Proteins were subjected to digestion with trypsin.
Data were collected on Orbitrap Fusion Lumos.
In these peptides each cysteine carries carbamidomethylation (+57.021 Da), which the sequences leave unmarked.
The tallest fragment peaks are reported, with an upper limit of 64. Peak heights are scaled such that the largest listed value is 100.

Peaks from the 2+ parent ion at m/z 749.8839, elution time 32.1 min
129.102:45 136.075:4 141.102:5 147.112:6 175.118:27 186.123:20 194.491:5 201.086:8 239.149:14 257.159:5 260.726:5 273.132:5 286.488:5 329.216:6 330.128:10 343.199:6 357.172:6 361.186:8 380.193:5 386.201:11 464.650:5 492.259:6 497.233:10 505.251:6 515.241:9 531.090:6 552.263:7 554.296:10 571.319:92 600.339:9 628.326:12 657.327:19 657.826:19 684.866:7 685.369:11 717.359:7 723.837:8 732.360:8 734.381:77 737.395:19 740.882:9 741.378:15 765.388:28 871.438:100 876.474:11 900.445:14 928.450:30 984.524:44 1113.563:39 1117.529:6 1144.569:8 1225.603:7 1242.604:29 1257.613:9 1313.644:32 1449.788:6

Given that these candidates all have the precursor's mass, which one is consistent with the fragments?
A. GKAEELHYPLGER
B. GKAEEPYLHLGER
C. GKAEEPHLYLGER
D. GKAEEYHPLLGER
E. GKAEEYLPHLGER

A, sequence GKAEELHYPLGER. b and y ions that find a matching peak: 17 for A, 11 for B, 11 for C, 11 for D and 11 for E.

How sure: 0.99
Ion assignments:
y1+: 175.118
y3+: 361.186
y5+: 571.319
y6+: 734.381
y7+: 871.438
y8+: 984.524
y9+: 1113.563
y10+: 1242.604
y11+: 1313.644
y11++: 657.327
b2+: 186.123
b3+: 257.159
b4+: 386.201
b5+: 515.241
b6+: 628.326
b7+: 765.388
b8+: 928.450
y5-NH3+: 554.296
y6-NH3+: 717.359
b3-H2O+: 239.149
b5-H2O+: 497.233
a7+: 737.395
p-H2O++: 740.882
p-NH3++: 741.378
internal AE: 201.086
internal AEE: 330.128
internal ELH: 380.193
immonium Y: 136.075
y11++ iso1: 657.826